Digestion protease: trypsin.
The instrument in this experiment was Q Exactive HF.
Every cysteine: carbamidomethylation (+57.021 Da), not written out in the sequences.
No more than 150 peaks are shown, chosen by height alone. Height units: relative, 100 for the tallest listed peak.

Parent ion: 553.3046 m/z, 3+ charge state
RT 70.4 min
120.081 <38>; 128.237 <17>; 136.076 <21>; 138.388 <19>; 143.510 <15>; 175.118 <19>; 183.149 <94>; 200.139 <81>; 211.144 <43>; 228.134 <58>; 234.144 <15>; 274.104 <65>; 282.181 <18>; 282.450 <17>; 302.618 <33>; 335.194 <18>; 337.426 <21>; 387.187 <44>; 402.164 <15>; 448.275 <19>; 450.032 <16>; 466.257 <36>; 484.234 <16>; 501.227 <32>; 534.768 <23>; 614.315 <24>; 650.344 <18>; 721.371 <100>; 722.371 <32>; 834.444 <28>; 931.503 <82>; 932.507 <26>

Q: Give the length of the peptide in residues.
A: 16 residues long.

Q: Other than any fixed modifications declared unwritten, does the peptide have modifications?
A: No, there is none to report.

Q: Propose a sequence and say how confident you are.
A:
#1 NISGEIIPIASDITSK [high]

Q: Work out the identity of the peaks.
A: internal IP-CO (183.149), a2+ (200.139), internal IP (211.144), b2+ (228.134), y2+ (234.144), internal SGE (274.104), internal PIA (282.181), y3+ (335.194), internal ISGE (387.187), y4+ (448.275), y9++ (466.257), b5+ (501.227), b6+ (614.315), y6+ (650.344), y7+ (721.371), y7+ isotope (722.371), y8+ (834.444), y9+ (931.503), y9+ isotope (932.507)

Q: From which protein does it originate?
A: Uncharacterized protein (ASPBRDRAFT_137436, A0A1L9U4Y3), residues 66 to 81.

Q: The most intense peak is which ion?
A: The peak at m/z 721.371 comes from y7+, that is, the last 7 residues (ASDITSK), charge 1+.